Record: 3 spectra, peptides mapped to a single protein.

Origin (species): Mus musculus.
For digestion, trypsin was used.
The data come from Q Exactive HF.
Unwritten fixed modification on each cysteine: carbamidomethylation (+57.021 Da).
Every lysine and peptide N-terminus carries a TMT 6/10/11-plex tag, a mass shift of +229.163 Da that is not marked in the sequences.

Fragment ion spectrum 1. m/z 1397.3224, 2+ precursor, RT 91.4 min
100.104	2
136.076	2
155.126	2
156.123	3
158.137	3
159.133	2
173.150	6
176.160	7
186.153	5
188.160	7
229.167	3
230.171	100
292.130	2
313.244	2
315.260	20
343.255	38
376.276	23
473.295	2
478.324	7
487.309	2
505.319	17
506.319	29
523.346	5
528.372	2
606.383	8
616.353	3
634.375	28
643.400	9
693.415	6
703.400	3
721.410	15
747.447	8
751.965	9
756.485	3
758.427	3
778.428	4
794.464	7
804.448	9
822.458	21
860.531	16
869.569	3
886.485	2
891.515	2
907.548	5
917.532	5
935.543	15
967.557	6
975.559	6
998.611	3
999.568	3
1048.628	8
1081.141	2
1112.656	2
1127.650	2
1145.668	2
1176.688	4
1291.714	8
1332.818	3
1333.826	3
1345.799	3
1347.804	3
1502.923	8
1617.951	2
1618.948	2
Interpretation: LYQSTLLQDGLKDLLEEK
Probability correct: 99%
Matched peaks:
136.076  imm. Y
230.171  whole tag
292.130  internal YQ
315.260  a1
343.255  b1
376.276  y1
473.295  internal KD
478.324  a2
487.309  y2-H2O
505.319  y2
506.319  b2
528.372  internal GLK
606.383  a3
616.353  y3-H2O
634.375  b3
643.400  internal DGLK
693.415  a4
703.400  b4-H2O
721.410  b4
747.447  y4
751.965  y9 2+
794.464  a5
804.448  b5-H2O
822.458  b5
860.531  y5
907.548  a6
917.532  b6-H2O
935.543  b6
967.557  b13 2+
975.559  y6
1048.628  b7
1176.688  b8
1291.714  b9
1332.818  y7
1333.826  y7 M+1
1502.923  y9
1617.951  y10
1618.948  y10 M+1

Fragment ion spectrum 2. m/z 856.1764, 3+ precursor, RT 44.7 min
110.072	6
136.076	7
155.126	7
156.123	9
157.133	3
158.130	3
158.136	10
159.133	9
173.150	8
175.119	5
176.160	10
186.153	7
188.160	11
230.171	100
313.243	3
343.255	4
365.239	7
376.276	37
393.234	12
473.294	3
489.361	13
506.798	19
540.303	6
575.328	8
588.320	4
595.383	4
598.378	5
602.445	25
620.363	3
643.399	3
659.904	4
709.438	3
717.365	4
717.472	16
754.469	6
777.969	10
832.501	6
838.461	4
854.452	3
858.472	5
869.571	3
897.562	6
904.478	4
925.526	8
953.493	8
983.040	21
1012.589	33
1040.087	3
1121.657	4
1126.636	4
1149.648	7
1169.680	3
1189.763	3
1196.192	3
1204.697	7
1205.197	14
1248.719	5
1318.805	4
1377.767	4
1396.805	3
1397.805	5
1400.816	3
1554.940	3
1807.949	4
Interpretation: YFKDHVEKDDIIK
Probability correct: 99%
Matched peaks:
110.072  imm. H
136.076  imm. Y
230.171  whole tag
365.239  a1
376.276  y1
393.234  b1
473.294  internal KD
489.361  y2
506.798  b4 2+
540.303  b2
575.328  b5 2+
588.320  internal KDD
595.383  y6 2+
602.445  y3
620.363  internal FKD
659.904  y7 2+
709.438  y8 2+
717.365  internal EKDD
717.472  y4
777.969  y9 2+
832.501  y5
869.571  a3
897.562  b3
925.526  b9 2+
983.040  b10 2+
1012.589  b4
1121.657  a5
1149.648  b5
1189.763  y6
1248.719  b6
1318.805  y7
1377.767  b7
1554.940  y9

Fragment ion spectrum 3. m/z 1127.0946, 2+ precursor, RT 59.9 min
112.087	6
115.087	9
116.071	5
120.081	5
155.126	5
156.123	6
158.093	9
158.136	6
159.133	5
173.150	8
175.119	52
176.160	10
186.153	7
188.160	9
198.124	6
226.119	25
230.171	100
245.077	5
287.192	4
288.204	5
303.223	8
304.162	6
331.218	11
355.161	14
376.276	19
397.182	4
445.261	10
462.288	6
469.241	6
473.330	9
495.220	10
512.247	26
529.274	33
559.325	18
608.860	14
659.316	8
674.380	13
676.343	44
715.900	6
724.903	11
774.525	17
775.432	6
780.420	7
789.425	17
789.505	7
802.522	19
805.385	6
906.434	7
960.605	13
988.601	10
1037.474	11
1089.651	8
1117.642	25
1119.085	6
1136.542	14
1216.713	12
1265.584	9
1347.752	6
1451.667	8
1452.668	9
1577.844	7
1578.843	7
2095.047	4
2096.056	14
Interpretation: TNKWEVMTEFPQER
Probability correct: 99%
Matched peaks:
112.087  imm. R-NH3
120.081  imm. F
158.093  y1-NH3
175.119  y1
198.124  internal PQ-CO
226.119  internal PQ
230.171  whole tag
303.223  a1
304.162  y2
331.218  b1
355.161  internal PQE
445.261  b2
512.247  y4-NH3
529.274  y4
659.316  y5-NH3
674.380  b7 2+
676.343  y5
715.900  b8-H2O 2+
724.903  b8 2+
774.525  a3
780.420  b9-H2O 2+
789.425  b9 2+
802.522  b3
805.385  y6
906.434  y7
960.605  a4
988.601  b4
1037.474  y8
1089.651  a5
1117.642  b5
1136.542  y9
1216.713  b6
1265.584  y10
1347.752  b7
1451.667  y11
1452.668  y11 M+1
1577.844  b9
1578.843  b9 M+1

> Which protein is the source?
Kelch-like protein 41 (Klhl41, A2AUC9).

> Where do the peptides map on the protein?
LYQSTLLQDGLKDLLEEK (13-30), YFKDHVEKDDIIK (231-243), TNKWEVMTEFPQER (519-532).

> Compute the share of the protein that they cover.
The peptides include 45 of the 606 residues of the protein (7%).